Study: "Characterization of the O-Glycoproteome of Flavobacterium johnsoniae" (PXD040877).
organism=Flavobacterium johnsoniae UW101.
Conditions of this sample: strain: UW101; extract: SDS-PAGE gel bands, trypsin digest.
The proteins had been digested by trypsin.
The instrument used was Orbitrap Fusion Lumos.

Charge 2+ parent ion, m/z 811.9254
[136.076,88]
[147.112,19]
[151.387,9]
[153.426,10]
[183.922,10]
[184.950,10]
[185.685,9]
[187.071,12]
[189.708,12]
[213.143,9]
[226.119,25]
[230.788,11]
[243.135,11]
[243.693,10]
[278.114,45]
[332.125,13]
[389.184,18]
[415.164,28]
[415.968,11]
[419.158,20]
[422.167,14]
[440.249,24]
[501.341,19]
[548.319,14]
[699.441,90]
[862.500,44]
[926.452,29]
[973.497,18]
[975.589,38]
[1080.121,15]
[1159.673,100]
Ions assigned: imm. Y (136.076) | y1 (147.112) | b2 (187.071) | int YN (278.114) | b3-H2O (332.125) | int PTQL (440.249) | y4 (501.341) | y6 (699.441) | y7 (862.500) | y8 (975.589) | y10 (1159.673)
Putative peptide: GEYNPSLYPTQLIK
Confidence in the match: high, 99%
PTMs: none
Elemental formula: C75H115N17O23
Mass error: +0.7 ppm
Explained intensity: 63%
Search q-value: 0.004
From protein: 6-phosphogluconolactonase (pgl, A5FAH5)
Protein positions: 207-220
Protein's organism: Flavobacterium johnsoniae
Measured neutral mass: 1621.836 Da